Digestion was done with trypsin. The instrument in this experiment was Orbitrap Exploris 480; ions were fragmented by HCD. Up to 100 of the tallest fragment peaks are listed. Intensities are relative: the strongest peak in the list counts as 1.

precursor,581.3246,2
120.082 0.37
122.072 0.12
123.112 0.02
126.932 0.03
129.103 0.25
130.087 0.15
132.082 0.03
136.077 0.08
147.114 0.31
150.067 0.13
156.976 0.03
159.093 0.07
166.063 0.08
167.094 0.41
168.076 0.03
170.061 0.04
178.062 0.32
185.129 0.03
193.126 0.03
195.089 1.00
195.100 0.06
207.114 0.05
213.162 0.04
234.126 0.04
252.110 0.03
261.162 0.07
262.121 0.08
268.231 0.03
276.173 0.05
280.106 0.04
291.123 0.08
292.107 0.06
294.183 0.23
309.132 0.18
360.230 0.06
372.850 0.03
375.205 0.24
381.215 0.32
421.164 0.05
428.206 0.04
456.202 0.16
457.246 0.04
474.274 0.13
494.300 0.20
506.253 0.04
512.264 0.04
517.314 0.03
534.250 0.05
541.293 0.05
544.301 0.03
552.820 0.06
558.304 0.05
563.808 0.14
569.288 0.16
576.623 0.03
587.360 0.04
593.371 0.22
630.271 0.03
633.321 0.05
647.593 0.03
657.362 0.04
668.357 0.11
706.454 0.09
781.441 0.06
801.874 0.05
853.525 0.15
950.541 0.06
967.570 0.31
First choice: GHNFIVLSFK [secure]
Formula: C56H84N14O13
Monoisotopic mass: 1160.6342 Da
Bond coverage: 9 of 9
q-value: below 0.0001
Stretches of unproven order: none
Fragment ions:
b2: 195.089
a2: 167.094
F immonium: 120.082
y3: 381.215
y8: 967.570
y1: 147.114
y1-18: 129.103
internal NFI: 375.205
y2: 294.183
y5: 593.371
y4: 494.300
b3: 309.132
b4: 456.202
b5: 569.288
y1-17: 130.087
y7: 853.525
internal NFIV: 474.274
b6: 668.357
y6: 706.454
internal NF: 262.121
b3-18: 291.123
internal FI: 261.162
y9(2+): 552.820
b3-17: 292.107
y8-17: 950.541
internal FIV: 360.230
b7: 781.441
a5: 541.293
y2-18: 276.173
internal IV: 213.162
internal NF-28: 234.126
internal HNFI: 512.264
a4: 428.206
y9-17(2+): 544.301
internal HN: 252.110